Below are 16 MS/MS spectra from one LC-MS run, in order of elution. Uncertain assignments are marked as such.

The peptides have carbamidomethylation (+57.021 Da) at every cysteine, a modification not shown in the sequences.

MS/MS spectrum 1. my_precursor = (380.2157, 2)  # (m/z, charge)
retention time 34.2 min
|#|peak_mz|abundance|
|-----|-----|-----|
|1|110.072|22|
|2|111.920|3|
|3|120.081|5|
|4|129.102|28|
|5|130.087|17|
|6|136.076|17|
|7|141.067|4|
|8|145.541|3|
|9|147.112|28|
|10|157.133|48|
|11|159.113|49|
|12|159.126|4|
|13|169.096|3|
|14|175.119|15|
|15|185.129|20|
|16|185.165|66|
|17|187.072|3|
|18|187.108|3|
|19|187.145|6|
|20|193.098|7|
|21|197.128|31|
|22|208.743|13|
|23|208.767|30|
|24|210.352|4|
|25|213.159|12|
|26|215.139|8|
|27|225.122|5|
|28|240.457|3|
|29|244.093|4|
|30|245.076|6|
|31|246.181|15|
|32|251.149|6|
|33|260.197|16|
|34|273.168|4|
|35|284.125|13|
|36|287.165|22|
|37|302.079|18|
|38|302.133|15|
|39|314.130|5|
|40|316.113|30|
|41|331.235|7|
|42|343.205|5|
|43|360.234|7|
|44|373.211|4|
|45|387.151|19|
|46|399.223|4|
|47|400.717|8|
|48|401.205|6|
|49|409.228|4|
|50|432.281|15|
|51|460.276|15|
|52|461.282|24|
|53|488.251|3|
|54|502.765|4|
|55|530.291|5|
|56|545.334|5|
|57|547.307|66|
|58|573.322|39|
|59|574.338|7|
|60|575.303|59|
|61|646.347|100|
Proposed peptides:
1. LADEALK: 95%
Intensity explained: 38%
Cleavages seen: 6 of 6
Peak identities:
147.11: y1
260.20: y2
331.24: y3
460.28: y4
575.30: y5
646.35: y6
185.13: b2
129.10: y1-H2O
130.09: y1-NH3
157.13: a2
316.11: internal ADE
387.15: internal ADEA

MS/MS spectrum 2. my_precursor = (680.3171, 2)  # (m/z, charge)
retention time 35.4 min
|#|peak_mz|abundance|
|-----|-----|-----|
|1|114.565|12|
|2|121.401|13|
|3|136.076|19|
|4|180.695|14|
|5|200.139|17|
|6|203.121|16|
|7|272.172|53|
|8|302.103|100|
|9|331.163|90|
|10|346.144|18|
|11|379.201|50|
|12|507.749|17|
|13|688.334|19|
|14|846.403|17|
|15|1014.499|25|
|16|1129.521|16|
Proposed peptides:
1. MVDPASASPNSQR: 90%
Intensity explained: 26%
Cleavages seen: 4 of 12
Peak identities:
688.33: y6
846.40: y8
1014.50: y10
507.75: y10++
1129.52: y11
346.14: b3
203.12: a2

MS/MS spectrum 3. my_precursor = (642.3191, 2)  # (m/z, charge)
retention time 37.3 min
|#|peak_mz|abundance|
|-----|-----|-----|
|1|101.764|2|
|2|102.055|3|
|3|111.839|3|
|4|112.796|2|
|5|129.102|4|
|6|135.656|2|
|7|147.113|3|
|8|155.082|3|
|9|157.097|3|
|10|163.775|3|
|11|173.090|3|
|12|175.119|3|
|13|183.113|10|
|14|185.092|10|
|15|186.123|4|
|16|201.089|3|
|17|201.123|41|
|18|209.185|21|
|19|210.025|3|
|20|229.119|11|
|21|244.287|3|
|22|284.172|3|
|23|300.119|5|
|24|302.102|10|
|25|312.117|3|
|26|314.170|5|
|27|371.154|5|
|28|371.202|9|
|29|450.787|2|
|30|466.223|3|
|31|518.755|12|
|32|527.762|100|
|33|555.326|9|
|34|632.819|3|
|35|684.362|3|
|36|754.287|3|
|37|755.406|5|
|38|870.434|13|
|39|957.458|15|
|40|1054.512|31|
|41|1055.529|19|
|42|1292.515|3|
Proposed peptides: none found
Part of the spectrum fits: EVPSDAEALSHK [z=2] - y1 147.11, b2 229.12, y2 284.17, y3 371.20, y5 555.33, y7 755.41, y8 870.43, y9 957.46, y10 1054.51

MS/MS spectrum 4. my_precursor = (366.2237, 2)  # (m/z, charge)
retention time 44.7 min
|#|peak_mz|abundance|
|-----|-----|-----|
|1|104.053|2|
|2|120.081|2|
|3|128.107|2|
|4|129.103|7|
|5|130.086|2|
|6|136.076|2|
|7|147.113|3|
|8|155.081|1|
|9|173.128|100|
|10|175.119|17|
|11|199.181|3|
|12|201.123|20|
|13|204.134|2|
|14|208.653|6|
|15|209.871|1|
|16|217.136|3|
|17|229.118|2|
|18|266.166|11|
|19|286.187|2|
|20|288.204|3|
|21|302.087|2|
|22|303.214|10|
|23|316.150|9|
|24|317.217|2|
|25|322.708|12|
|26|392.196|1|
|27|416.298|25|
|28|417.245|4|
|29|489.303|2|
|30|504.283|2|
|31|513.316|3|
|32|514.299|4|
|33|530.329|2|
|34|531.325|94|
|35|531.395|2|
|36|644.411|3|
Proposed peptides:
1. SVKNVGK: 30%
Peak identities:
147.11: y1
204.13: y2
417.25: y4
644.41: y6
322.71: y6++
129.10: y1-H2O
130.09: y1-NH3

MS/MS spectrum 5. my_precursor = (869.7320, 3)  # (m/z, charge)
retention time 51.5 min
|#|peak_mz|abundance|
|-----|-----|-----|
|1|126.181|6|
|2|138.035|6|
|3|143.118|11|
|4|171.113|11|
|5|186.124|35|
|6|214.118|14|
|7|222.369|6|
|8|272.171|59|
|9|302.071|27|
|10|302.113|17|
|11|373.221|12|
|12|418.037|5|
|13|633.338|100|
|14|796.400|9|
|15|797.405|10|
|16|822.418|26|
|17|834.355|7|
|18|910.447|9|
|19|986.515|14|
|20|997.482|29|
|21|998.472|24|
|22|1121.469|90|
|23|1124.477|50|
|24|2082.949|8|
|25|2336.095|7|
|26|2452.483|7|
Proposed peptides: unassigned

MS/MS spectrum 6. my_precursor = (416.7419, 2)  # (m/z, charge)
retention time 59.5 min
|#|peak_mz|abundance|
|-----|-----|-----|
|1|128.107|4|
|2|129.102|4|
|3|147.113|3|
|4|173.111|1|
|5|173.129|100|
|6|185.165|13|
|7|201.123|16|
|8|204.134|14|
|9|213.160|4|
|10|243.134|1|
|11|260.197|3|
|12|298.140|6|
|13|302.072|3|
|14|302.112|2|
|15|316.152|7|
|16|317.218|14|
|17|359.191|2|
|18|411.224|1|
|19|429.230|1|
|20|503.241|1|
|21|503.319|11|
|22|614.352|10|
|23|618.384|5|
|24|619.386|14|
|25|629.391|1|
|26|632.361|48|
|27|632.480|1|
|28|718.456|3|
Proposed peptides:
1. SIESVLGK: 85%
Intensity explained: 85%
Cleavages seen: 5 of 7
Peak identities:
147.11: y1
204.13: y2
317.22: y3
503.32: y5
632.36: y6
201.12: b2
129.10: y1-H2O
614.35: y6-H2O
173.13: a2
185.17: internal VL-CO
213.16: internal VL
243.13: internal IE
298.14: internal ESV-H2O
316.15: internal ESV

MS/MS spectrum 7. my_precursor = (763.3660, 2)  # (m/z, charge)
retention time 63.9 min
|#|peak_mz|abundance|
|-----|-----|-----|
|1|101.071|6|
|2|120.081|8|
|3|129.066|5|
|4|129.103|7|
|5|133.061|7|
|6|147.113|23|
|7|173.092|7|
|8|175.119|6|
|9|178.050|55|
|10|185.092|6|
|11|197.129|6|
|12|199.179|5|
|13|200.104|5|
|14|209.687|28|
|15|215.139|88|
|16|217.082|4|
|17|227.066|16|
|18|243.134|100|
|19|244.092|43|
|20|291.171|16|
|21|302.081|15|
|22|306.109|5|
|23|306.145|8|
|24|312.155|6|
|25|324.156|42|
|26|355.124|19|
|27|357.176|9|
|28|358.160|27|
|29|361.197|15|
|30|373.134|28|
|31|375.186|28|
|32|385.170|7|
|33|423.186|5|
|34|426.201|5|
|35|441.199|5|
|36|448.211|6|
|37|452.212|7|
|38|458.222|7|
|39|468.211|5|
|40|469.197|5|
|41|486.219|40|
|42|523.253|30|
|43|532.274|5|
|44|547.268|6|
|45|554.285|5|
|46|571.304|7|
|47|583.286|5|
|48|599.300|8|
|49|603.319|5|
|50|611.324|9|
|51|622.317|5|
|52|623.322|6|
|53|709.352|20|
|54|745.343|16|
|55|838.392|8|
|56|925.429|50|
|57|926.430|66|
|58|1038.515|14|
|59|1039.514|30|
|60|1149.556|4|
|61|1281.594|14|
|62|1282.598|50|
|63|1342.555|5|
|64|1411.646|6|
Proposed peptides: no peptide assigned

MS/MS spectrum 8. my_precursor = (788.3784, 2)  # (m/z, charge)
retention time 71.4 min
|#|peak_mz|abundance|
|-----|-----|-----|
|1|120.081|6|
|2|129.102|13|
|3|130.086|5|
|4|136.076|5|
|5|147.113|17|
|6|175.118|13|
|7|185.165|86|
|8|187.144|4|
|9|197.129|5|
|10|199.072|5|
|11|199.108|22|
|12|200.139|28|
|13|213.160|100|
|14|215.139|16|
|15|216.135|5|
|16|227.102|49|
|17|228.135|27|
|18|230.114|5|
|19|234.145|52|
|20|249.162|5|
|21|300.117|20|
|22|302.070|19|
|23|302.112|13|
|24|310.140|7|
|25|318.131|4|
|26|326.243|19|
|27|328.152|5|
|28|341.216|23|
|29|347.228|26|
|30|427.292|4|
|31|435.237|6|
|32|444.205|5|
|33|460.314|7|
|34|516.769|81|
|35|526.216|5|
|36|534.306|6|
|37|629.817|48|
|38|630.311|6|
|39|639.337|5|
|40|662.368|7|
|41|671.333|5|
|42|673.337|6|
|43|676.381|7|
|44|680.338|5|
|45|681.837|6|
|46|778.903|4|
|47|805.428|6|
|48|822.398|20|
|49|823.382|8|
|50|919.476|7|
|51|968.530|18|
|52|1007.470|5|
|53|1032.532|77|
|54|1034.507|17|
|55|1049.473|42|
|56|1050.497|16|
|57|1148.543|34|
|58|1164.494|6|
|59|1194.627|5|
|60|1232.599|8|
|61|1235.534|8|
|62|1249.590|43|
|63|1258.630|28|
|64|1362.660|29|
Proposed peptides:
1. NLIADPEPEYQMR: 85%
Intensity explained: 13%
Cleavages seen: 6 of 12
Peak identities:
175.12: y1
823.38: y6
1049.47: y8
1164.49: y9
1235.53: y10
228.14: b2
341.22: b3
200.14: a2
136.08: imm Y

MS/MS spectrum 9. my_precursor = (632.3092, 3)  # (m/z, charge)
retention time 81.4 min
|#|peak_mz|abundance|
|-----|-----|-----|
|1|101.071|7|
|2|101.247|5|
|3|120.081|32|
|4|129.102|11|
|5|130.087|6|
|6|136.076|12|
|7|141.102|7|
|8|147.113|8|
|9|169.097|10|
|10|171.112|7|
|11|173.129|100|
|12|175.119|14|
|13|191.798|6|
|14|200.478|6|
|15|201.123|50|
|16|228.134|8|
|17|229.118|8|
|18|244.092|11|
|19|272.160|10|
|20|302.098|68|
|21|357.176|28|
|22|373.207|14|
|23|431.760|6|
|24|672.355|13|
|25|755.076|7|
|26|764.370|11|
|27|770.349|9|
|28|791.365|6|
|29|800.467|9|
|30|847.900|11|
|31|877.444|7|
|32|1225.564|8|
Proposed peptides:
1. TVLNELWDDHPTTPEK: 90%
Intensity explained: 55%
Cleavages seen: 6 of 15
Peak identities:
147.11: y1
373.21: y3
672.36: y6
1225.56: y10
791.37: y13++
847.90: y14++
201.12: b2
129.10: y1-H2O
130.09: y1-NH3
229.12: y4-NH3++
173.13: a2
228.13: internal LN
244.09: internal NE
357.18: internal LNE

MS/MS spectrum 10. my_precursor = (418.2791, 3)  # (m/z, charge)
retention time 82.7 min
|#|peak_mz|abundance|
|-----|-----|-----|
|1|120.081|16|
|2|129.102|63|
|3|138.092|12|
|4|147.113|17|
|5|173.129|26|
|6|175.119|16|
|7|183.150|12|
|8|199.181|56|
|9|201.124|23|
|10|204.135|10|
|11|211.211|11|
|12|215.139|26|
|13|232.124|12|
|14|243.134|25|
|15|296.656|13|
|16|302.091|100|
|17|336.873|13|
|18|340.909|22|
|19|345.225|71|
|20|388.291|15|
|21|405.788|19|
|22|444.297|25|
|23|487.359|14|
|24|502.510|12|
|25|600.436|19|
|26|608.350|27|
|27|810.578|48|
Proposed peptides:
1. IEVTPLLVIKK: 98%
Intensity explained: 34%
Cleavages seen: 6 of 10
Peak identities:
147.11: y1
388.29: y3
487.36: y4
600.44: y5
810.58: y7
405.79: y7++
243.13: b2
129.10: y1-H2O
215.14: a2

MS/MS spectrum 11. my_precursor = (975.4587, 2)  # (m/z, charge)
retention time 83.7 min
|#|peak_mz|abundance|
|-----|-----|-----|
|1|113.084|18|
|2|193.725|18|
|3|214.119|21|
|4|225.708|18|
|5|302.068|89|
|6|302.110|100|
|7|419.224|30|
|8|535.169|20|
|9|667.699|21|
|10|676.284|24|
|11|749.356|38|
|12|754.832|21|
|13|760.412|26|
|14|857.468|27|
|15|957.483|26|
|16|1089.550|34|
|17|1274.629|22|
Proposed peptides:
1. FKNIEQSLENAGGEEDGI: 60%
Peak identities:
676.28: y7
760.41: b6
1089.55: b9
1274.63: b11

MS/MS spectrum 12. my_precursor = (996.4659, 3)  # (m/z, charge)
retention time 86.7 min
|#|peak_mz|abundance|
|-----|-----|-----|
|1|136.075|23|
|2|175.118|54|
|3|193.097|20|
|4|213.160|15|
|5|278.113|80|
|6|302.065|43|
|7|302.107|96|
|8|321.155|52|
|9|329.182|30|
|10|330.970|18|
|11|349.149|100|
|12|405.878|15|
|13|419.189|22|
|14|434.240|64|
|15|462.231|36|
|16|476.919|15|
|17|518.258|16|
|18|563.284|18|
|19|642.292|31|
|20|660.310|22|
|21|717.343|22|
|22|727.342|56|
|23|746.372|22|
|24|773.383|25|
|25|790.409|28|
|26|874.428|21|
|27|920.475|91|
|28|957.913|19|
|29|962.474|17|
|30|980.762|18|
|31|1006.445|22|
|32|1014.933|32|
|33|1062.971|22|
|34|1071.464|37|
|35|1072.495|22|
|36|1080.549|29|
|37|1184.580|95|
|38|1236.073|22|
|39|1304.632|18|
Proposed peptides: unknown

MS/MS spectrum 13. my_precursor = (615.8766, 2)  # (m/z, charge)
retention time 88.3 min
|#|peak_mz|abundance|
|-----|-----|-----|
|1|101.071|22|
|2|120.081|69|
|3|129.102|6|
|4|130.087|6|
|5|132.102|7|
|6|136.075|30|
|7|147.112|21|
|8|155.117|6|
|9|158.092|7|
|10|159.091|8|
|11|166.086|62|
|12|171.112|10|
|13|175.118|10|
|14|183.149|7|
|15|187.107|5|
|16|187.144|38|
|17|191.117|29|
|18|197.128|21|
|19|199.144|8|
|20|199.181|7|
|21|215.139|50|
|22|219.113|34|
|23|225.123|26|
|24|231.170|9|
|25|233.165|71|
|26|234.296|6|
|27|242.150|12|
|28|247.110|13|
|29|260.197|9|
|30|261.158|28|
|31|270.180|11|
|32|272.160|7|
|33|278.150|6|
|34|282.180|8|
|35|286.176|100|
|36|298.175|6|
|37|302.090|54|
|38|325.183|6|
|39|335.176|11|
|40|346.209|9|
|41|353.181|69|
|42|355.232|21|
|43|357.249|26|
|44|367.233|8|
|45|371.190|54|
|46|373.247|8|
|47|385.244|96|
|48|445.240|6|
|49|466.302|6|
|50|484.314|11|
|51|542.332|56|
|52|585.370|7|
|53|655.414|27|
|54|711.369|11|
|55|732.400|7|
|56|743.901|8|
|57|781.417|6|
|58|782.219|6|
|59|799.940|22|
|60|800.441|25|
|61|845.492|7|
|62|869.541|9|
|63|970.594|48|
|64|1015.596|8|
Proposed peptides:
1. FITTILPVAQK: 90%
Intensity explained: 27%
Cleavages seen: 6 of 10
Peak identities:
147.11: y1
346.21: y3
542.33: y5
655.41: y6
869.54: y8
970.59: y9
261.16: b2
129.10: y1-H2O
130.09: y1-NH3
445.24: b4-H2O
233.17: a2
101.07: imm Q
120.08: imm F

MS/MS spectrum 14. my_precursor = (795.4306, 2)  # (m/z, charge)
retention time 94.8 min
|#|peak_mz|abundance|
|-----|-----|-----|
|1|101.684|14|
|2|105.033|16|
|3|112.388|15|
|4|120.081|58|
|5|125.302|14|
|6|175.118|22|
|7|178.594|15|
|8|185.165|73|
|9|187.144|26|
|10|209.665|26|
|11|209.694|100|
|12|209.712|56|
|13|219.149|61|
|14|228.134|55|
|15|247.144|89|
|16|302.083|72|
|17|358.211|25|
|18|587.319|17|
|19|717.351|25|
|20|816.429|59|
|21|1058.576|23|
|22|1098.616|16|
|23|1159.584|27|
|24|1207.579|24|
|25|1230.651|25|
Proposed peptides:
1. FVIATELVEVNAER: 90%
Intensity explained: 38%
Cleavages seen: 6 of 13
Peak identities:
175.12: y1
717.35: y6
816.43: y7
1159.58: y10
1230.65: y11
247.14: b2
219.15: a2
120.08: imm F

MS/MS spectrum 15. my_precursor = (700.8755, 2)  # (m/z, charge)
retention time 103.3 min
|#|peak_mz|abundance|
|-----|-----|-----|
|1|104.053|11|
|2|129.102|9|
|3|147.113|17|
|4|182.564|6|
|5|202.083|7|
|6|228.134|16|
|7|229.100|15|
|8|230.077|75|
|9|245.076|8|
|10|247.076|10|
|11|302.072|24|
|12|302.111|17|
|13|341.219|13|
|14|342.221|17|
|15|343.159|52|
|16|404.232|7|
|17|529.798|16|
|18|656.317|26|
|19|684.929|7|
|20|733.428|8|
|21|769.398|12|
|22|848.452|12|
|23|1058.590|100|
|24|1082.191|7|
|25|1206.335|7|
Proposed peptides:
1. NDLPINITEMIK: 80%
Peak identities:
147.11: y1
848.45: y7
1058.59: y9
529.80: y9++
230.08: b2
343.16: b3
129.10: y1-H2O
202.08: a2
228.13: internal IN
341.22: internal INI
104.05: imm M

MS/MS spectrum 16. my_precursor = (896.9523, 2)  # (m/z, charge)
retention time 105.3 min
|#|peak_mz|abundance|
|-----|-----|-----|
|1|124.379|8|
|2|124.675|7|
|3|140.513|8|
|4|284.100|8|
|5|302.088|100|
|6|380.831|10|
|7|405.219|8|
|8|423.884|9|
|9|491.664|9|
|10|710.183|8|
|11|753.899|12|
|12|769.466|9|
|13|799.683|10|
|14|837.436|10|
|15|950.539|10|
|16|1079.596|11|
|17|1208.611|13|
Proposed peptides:
1. EIDNLEEIEVIASYR: 60%
Peak identities:
837.44: y7
950.54: y8
1208.61: y10

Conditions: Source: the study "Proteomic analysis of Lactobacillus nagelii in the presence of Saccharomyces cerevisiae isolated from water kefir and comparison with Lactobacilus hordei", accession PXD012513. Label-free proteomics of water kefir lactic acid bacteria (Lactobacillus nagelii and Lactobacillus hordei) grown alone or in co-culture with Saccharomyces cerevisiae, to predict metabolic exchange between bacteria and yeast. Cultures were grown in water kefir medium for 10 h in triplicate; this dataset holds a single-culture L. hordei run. Sample conditions: organism: Liquorilactobacillus hordei; strain: TMW 1.1822; material: whole culture cells; treatment: none (single culture); time: 10 hour; medium: water kefir medium. Proteins were subjected to digestion with trypsin. Spectra from Q Exactive HF, fragmentation method HCD.